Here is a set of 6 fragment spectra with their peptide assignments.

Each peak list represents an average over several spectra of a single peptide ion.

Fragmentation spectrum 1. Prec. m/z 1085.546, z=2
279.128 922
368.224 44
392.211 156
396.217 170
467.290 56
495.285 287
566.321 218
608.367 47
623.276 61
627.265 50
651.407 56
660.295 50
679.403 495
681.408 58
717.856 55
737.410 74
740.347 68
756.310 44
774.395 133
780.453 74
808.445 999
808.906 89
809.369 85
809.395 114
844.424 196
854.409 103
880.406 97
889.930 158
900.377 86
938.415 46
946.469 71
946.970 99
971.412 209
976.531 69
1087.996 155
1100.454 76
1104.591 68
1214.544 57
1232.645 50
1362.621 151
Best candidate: AGAPVVALEPAQQSDLC(cam)ALPY (very strong, 99%)
Matched peaks:
279.128 y2
368.224 a5
392.211 y3
396.217 b5
467.290 a6
495.285 b6
566.321 b7
623.276 y5
627.265 internal PAQQSD
651.407 a8
679.403 b8
780.453 a9
808.445 b9
938.415 y8
976.531 b11
1104.591 b12
1232.645 b13
1362.621 y12

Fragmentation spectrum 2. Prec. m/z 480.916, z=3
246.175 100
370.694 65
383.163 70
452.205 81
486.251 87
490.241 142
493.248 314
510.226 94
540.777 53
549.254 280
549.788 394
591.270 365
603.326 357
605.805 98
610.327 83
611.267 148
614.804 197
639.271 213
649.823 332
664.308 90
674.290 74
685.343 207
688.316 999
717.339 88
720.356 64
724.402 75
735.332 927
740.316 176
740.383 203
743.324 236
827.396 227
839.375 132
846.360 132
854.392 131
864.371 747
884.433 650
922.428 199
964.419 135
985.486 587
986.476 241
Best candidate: AAAELTGSHLDEVK (very strong, 99%)
Matched peaks:
246.175 y2
370.694 y6++
383.163 internal TGSH
490.241 y4
493.248 y9++
540.777 y10-H2O++
549.788 y10++
603.326 y5
605.805 y11-NH3++
649.823 y12++
685.343 y13++
740.383 y6
827.396 y7
884.433 y8
985.486 y9
986.476 y9 13C

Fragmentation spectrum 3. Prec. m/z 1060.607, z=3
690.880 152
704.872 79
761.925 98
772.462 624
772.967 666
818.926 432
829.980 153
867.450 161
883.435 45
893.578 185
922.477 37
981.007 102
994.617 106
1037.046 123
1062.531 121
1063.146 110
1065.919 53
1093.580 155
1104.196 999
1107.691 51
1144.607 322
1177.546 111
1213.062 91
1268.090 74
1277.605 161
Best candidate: AVEKPVYNHVTGLLDPPELITPPNILVIK (strong, 90%)
Matched peaks:
704.872 b13++
772.462 y14++
772.967 y14++ 13C
818.926 b15++
829.980 y15++
867.450 b16++
893.578 y8
994.617 y9
1037.046 b19++
1093.580 b20++
1107.691 y10

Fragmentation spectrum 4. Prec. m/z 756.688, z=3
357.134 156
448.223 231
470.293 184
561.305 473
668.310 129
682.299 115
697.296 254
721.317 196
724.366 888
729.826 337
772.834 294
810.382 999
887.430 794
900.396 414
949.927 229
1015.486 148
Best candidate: AASGC(cam)HIIPSGDSQYYLSWR (strong, 90%)
Matched peaks:
357.134 internal PSGD
448.223 y3
561.305 y4
682.299 b14-H2O++
697.296 b7
721.317 y12-NH3++
724.366 y5
729.826 y12++
772.834 b15++
810.382 b8
887.430 y6
1015.486 y7

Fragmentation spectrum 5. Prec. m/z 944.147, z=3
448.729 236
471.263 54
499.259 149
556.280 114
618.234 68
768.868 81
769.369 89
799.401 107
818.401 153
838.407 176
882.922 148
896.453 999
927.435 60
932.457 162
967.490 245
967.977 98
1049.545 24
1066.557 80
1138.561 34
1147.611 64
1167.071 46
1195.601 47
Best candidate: AAVAWGPGQPLVMEEVEVAPPGPMEIR (strong, 90%)
Matched peaks:
448.729 y8++
471.263 a5
499.259 b5
556.280 b6
799.401 y7
838.407 b9
882.922 y16-H2O++
896.453 y8
967.490 y9
1066.557 y10
1147.611 b12
1195.601 y11

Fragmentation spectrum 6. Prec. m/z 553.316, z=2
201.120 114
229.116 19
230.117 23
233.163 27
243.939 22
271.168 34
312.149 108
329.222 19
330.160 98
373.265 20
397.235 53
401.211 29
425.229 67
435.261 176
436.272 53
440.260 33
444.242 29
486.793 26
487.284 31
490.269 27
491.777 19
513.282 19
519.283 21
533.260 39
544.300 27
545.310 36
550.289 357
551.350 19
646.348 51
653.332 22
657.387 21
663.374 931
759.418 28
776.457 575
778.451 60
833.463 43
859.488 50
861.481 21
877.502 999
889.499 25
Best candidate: DITLLDFLR (very strong, 99%)
Matched peaks:
201.120 a2
229.116 b2
271.168 y2-NH3
312.149 b3-H2O
330.160 b3
425.229 b4-H2O
435.261 y3
436.272 y3 13C
486.793 y8-H2O++
487.284 y8-NH3++
533.260 y4-NH3
544.300 p-H2O++
550.289 y4
646.348 y5-NH3
653.332 b6-H2O
663.374 y5
759.418 y6-NH3
776.457 y6
859.488 y7-H2O
877.502 y7

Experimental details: The biological source of the sample is Zea mays. Acquired with CID fragmentation.